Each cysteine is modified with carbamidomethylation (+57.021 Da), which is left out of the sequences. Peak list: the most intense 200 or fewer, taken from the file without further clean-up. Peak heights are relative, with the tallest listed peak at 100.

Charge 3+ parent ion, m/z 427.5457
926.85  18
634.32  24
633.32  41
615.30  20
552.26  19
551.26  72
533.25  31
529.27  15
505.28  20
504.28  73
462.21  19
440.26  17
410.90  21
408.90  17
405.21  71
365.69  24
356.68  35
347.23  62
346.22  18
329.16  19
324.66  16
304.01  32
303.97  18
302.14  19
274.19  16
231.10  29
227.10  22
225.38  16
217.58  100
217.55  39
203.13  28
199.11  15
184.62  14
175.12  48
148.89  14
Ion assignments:
175.12	y(1) +R
405.21	y(3) +TE
504.28	y(4) +V
633.32	y(5) +E
365.69	y(6)++ +P
551.26	b(6)
324.66	b(7)++ +P
615.30	y(5)-H2O
356.68	y(6)-H2O++
462.21	b(5)-H2O
533.25	b(6)-H2O
199.11	internal PE-CO
227.10	internal PE
231.10	internal TE
505.28	y(4) 13C
552.26	b(6) 13C
634.32	y(5) 13C
Top hit: EGHVGAPEVTER (high, 90%)
Modifications: none; Chemical formula: C53H85N17O20; Calculated mass: 1279.6157 Da; Precursor error: -0.3 ppm; Share of listed intensity explained: 54%; Cleavages seen: 5 of 11

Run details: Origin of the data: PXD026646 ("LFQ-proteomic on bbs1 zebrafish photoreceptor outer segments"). The sample analysed here came from Danio rerio. Sample conditions: material: photoreceptor outer segments (retina); genotype: wild type sibling; time: adult, 5 months; extract: sucrose gradient enriched outer segments. The digestion used trypsin. Spectra were recorded on Q Exactive HF using HCD fragmentation.